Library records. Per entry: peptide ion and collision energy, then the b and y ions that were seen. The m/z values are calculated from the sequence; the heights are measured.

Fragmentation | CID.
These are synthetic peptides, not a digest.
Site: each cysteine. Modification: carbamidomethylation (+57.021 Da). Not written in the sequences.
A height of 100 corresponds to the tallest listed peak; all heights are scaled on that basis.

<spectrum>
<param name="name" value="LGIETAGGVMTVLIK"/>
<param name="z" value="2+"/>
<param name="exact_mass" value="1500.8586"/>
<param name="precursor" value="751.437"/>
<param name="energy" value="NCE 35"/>
<mz>260.197 284.197 373.281 413.239 472.349 494.797 514.287 545.320 573.397 585.324 609.842 642.346 666.384 694.895 699.367 704.438 798.436 803.506 860.527 917.549 929.476 988.586 1030.524 1089.634 1129.592 1218.676 1242.676 1355.760 1388.782</mz>
<intensity>3 3 8 7 11 2 5 1 10 19 4 8 9 13 7 31 12 13 31 100 6 43 5 36 6 13 8 7 1</intensity>
<ion>"y(2)" "b(3)" "y(3)" "b(4)" "y(4)" "y(10)^2" "b(5)" "y(11)^2" "y(5)" "b(6)" "y(12)^2" "b(7)" "y(13)^2" "y(14)^2" "b(8)" "y(6)" "b(9)" "y(7)" "y(8)" "y(9)" "b(10)" "y(10)" "b(11)" "y(11)" "b(12)" "y(12)" "b(13)" "b(14)" "y(14)"</ion>
</spectrum>

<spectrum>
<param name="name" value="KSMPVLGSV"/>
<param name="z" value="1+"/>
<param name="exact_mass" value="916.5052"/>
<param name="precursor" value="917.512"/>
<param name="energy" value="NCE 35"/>
<mz>347.175 375.224 474.292 543.296 571.345 656.380 702.385 713.401 789.417 800.433</mz>
<intensity>2 8 1 18 100 47 28 26 5 60</intensity>
<ion>"b(3)" "y(4)" "y(5)" "b(5)" "y(6)" "b(6)" "y(7)" "b(7)" "y(8)" "b(8)"</ion>
</spectrum>

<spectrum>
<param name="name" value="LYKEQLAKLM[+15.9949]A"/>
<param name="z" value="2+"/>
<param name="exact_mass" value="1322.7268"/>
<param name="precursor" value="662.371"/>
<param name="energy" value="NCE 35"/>
<mz>237.090 277.155 350.174 388.221 405.250 423.740 460.250 478.269 487.787 524.297 534.292 544.329 549.307 605.829 617.847 775.435 790.449 846.472 919.492 974.567 1047.587 1087.651</mz>
<intensity>5 5 16 1 5 1 5 34 4 73 29 17 42 30 100 28 20 38 51 28 18 22</intensity>
<ion>"y(2)" "b(2)" "y(3)" "b(6)^2" "b(3)" "b(7)^2" "y(8)^2" "y(4)" "b(8)^2" "y(9)^2" "b(4)" "b(9)^2" "y(5)" "y(10)^2" "b(10)^2" "b(6)" "y(7)" "b(7)" "y(8)" "b(8)" "y(9)" "b(9)"</ion>
</spectrum>

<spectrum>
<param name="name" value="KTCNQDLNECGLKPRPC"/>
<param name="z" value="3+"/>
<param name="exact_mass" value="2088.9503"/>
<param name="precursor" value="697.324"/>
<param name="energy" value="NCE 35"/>
<mz>276.101 329.179 390.181 414.231 432.202 487.722 494.247 504.223 529.255 552.243 558.768 615.790 632.282 657.350 660.769 672.332 717.311 729.845 747.309 770.434 781.359 793.874 827.456 829.885 850.896 860.393 907.935 930.911 956.462 974.436 981.435 987.486 1103.479 1116.529 1230.572 1263.509 1320.531 1343.656 1433.615</mz>
<intensity>12 4 3 4 4 4 40 5 77 17 10 22 26 36 6 36 1 13 18 6 10 9 19 4 22 6 18 23 13 5 100 13 13 4 3 1 3 3 6</intensity>
<ion>"y(2)" "y(5)^2" "b(3)" "y(7)^2" "y(3)" "b(8)^2" "y(8)^2" "b(4)" "y(4)" "b(9)^2" "y(9)^2" "y(10)^2" "b(5)" "y(5)" "b(11)^2" "y(11)^2" "b(12)^2" "y(12)^2" "b(6)" "y(6)" "b(13)^2" "y(13)^2" "y(7)" "b(14)^2" "y(14)^2" "b(7)" "b(15)^2" "y(15)^2" "b(16)^2" "b(8)" "y(16)^2" "y(8)" "b(9)" "y(9)" "y(10)" "b(10)" "b(11)" "y(11)" "b(12)"</ion>
</spectrum>

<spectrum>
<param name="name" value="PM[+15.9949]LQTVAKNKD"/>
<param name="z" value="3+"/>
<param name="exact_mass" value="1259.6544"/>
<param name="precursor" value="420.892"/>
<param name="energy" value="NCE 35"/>
<mz>134.045 245.095 252.642 262.140 288.161 337.695 358.180 376.183 388.219 443.247 452.248 486.238 500.268 504.278 508.790 564.316 575.315 582.308 587.286 674.383 686.354 775.431</mz>
<intensity>8 18 2 8 22 12 10 27 35 15 8 25 20 25 75 45 100 58 45 10 8 8</intensity>
<ion>"y(1)" "b(2)" "y(4)^2" "y(2)" "y(5)^2" "y(6)^2" "b(3)" "y(3)" "y(7)^2" "b(8)^2" "y(8)^2" "b(4)" "b(9)^2" "y(4)" "y(9)^2" "b(10)^2" "y(5)" "y(10)^2" "b(5)" "y(6)" "b(6)" "y(7)"</ion>
</spectrum>

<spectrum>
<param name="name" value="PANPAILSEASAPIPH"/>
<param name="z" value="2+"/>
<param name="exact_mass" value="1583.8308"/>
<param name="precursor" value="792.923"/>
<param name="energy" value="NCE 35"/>
<mz>253.130 283.140 366.214 380.193 451.230 463.266 534.303 564.314 603.330 621.336 651.856 677.398 692.373 708.878 744.396 764.430 821.415 893.473 908.447 964.510 1021.531 1051.542 1122.579 1134.615 1205.652 1219.632 1302.705 1332.716 1416.748 1429.769 1487.785</mz>
<intensity>26 23 2 3 13 34 34 31 2 22 10 31 31 5 2 13 22 10 81 15 100 26 25 29 7 3 72 20 10 2 2</intensity>
<ion>"y(2)" "b(3)" "y(3)" "b(4)" "b(5)" "y(4)" "y(5)" "b(6)" "y(12)^2" "y(6)" "y(13)^2" "b(7)" "y(7)" "y(14)^2" "y(15)^2" "b(8)" "y(8)" "b(9)" "y(9)" "b(10)" "y(10)" "b(11)" "b(12)" "y(11)" "y(12)" "b(13)" "y(13)" "b(14)" "y(14)" "b(15)" "y(15)"</ion>
</spectrum>

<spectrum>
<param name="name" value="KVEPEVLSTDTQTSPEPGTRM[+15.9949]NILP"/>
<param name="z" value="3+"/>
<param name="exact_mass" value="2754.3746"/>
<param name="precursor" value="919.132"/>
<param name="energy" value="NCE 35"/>
<mz>380.213 507.774 620.821 664.337 682.377 714.861 758.380 759.418 795.461 829.414 860.466 871.428 882.493 886.928 980.968 998.989 1014.540 1037.510 1077.040 1098.568 1150.557 1199.615 1207.579 1240.635 1264.121 1320.663 1327.667 1428.715 1515.754 1741.849</mz>
<intensity>2 6 6 4 4 6 15 4 6 6 6 26 9 4 4 6 9 2 4 2 4 2 6 6 100 98 4 2 4 6</intensity>
<ion>"y(6)^2" "y(9)^2" "y(11)^2" "y(12)^2" "b(6)" "y(13)^2" "b(14)^2" "y(6)" "b(7)" "y(15)^2" "y(7)" "b(16)^2" "b(8)" "y(16)^2" "y(18)^2" "b(19)^2" "y(9)" "y(19)^2" "b(20)^2" "b(10)" "b(21)^2" "b(11)" "b(22)^2" "y(11)" "b(23)^2" "b(24)^2" "y(12)" "y(13)" "b(14)" "b(16)"</ion>
</spectrum>

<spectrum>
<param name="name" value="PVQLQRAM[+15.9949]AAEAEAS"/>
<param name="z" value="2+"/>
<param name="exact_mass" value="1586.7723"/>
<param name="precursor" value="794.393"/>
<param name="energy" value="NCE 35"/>
<mz>325.187 377.167 438.271 470.755 506.209 541.792 566.330 577.246 606.314 632.304 641.832 648.284 696.333 706.354 722.431 741.872 745.867 866.356 940.503 1011.540 1022.457 1082.578 1150.516 1211.620 1263.600 1282.657 1391.658</mz>
<intensity>5 2 2 2 6 6 4 4 26 5 41 4 7 100 10 83 2 3 16 11 5 20 2 17 3 8 1</intensity>
<ion>"b(3)" "y(4)" "b(4)" "b(8)^2" "y(5)" "b(10)^2" "b(5)" "y(6)" "b(11)^2" "y(12)^2" "b(12)^2" "y(7)" "y(13)^2" "b(13)^2" "b(6)" "b(14)^2" "y(14)^2" "y(9)" "b(8)" "b(9)" "y(10)" "b(10)" "y(11)" "b(11)" "y(12)" "b(12)" "y(13)"</ion>
</spectrum>

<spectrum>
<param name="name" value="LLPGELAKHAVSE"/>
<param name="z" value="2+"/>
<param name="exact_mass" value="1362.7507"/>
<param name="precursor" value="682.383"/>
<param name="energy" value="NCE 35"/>
<mz>235.092 515.806 542.257 565.340 569.299 608.856 625.841 670.352 741.389 854.473 1129.673 1137.590</mz>
<intensity>2 2 2 7 100 2 2 2 3 3 1 6</intensity>
<ion>"y(2)" "b(10)^2" "y(5)" "b(11)^2" "y(11)^2" "b(12)^2" "y(12)^2" "y(6)" "y(7)" "y(8)" "b(11)" "y(11)"</ion>
</spectrum>

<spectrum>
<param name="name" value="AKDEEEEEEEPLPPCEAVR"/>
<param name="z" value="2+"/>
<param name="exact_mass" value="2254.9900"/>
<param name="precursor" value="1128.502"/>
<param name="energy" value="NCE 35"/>
<mz>702.294 731.350 811.857 828.403 831.337 941.487 960.379 1038.540 1041.446 1089.422 1167.583 1218.464 1296.625 1315.517 1425.668 1428.601 1525.654 1554.710 1683.753 1812.796 1941.838</mz>
<intensity>2 6 2 100 4 3 5 51 1 10 15 27 9 2 8 62 3 5 3 2 1</intensity>
<ion>"b(6)" "y(6)" "b(14)^2" "y(7)" "b(7)" "y(8)" "b(8)" "y(9)" "b(18)^2" "b(9)" "y(10)" "b(10)" "y(11)" "b(11)" "y(12)" "b(12)" "b(13)" "y(13)" "y(14)" "y(15)" "y(16)"</ion>
</spectrum>

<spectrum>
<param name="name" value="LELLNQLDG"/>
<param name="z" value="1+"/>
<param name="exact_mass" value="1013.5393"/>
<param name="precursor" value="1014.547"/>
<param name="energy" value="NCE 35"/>
<mz>356.218 432.209 469.302 546.252 583.345 659.336 711.404 772.420 824.488 901.463 939.515</mz>
<intensity>12 3 12 14 10 11 39 23 40 2 100</intensity>
<ion>"b(3)" "y(4)" "b(4)" "y(5)" "b(5)" "y(6)" "b(6)" "y(7)" "b(7)" "y(8)" "b(8)"</ion>
</spectrum>